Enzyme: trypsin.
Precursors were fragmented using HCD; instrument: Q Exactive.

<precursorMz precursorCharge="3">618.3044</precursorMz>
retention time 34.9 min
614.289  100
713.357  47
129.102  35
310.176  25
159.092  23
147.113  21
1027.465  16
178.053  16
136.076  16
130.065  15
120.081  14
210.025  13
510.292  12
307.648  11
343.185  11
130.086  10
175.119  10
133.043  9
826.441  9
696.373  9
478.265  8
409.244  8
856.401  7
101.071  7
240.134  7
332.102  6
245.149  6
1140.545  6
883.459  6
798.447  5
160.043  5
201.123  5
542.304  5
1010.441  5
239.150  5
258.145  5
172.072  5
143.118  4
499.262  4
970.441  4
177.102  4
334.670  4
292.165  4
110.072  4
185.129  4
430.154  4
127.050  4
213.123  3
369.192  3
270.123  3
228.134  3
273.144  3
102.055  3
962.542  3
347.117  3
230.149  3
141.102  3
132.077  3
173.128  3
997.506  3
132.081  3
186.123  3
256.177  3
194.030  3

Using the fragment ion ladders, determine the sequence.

The precursor ion at m/z 618.3044 carries charge 3+, so its neutral mass is 1851.891 Da.

The y-ion series, read from the C-terminus, with a start of 19.018 (water plus a proton):
y1 147.113: +128.095 = K
y2 310.176: +163.063 = Y
y3 409.244: +99.068 = V
y4 510.292: +101.048 = T
y5 696.373: +186.081 = W
y6 856.401: +160.028 = C(+57.02)
y7 970.441: +114.040 = N
y8 1027.465: +57.024 = G
y9 1140.545: +113.080 = L/I
From the final y ion to the full peptide (MH+): 712.35 = a gap (residues unknown)

b ladder, starting at 1.007 for a proton, read from the N-terminus:
b2 256.177: +255.170 = maybe R + V; order not shown
b4 499.262: +243.085 = maybe D + Q, or E + N, or G + W; order not shown
b5 614.289: +115.027 = D
b6 713.357: +99.068 = V
b7 826.441: +113.084 = L/I
b8 883.459: +57.018 = G
b9 997.506: +114.047 = N

Combined: [255.170 Da][243.085 Da]DVLGNC[Carbamidomethyl]WTVYK. These steps give only the mass of each gap. L is written for L/I.

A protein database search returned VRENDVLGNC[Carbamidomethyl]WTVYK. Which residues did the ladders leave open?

VR weighs 255.170, for the gap of 255.170.
EN weighs 243.086, for the gap of 243.085.
Total: 1851.894 Da calculated, 1851.891 Da from the precursor.

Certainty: 99%
Identified fragments:
102.06: Imm-E
120.08: b2-NH3++
129.10: y1-H2O
130.09: y1-NH3
133.04: Imm-C(cam)
136.08: Imm-Y
147.11: y1
159.09: Imm-W
172.07: internal GN
173.13: internal TV-CO
201.12: internal TV
239.15: b2-NH3
256.18: b2
292.17: y2-H2O
307.65: b5++
310.18: y2
332.10: internal GNC[Carbamidomethyl]
347.12: internal C[Carbamidomethyl]W
409.24: y3
499.26: b4
510.29: y4
614.29: b5
696.37: y5
713.36: b6
798.45: a7
826.44: b7
856.40: y6
883.46: b8
970.44: y7
997.51: b9
1010.44: y8-NH3
1027.47: y8
1140.55: y9